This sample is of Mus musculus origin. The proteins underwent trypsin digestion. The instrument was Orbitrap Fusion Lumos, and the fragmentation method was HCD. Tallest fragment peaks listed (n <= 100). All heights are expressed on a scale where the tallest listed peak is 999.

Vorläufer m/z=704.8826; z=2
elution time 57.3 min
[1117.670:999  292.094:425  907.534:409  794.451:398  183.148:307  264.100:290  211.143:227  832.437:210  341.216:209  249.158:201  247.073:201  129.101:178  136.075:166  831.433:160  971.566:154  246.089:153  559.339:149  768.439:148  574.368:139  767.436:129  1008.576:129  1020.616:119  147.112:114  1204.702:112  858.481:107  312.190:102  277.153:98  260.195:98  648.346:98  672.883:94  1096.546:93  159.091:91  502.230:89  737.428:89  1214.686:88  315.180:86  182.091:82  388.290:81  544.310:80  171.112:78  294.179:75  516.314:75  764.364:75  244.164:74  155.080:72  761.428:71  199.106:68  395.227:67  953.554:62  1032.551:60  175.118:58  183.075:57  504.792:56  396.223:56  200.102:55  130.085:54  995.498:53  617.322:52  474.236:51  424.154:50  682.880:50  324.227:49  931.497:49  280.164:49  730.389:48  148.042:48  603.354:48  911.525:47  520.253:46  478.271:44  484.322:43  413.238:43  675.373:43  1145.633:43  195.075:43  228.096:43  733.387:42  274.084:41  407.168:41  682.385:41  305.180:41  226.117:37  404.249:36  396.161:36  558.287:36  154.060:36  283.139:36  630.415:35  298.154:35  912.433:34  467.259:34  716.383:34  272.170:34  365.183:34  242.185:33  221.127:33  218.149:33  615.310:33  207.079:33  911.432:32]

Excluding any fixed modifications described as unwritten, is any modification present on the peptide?
Yes, record carbamidomethylation on the N-terminus and oxidation on M1.

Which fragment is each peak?
y1 at 147.112, y2 at 260.195, y3 at 388.290, y4 at 574.368, y5 at 737.428, y6 at 794.451, y7 at 907.534, y8 at 1020.616, y9 at 1117.670, y9++ at 559.339, y10 at 1204.702, b2 at 292.094, b4 at 502.230, b5 at 615.310, y1-H2O at 129.101, y1-NH3 at 130.085, y2-H2O at 242.185, b2-CH4SO at 228.096, b2-H2O at 274.084, a2 at 264.100, a4 at 474.236, precursor-CH4SO++ at 672.883, internal-PIL at 324.227, internal-GYW at 407.168, internal-LGYW at 520.253, internal-PILGY at 544.310, internal-PILGYW at 730.389, imm(Y) at 136.075, imm(W) at 159.091

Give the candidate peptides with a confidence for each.
- (cam)-M(ox)SPILGYWKIK, probability 0.90

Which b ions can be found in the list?
b2, b4 and b5.

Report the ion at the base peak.
The peak at m/z 1117.670 is assigned to y9, which represents the last 9 residues (PILGYWKIK), charge 1+.

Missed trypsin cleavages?
The chain stayed uncut after K9, which makes 1.

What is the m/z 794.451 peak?
Ion: y6. m/z: 794.451. Corresponds to the last 6 residues (GYWKIK), charge 1+.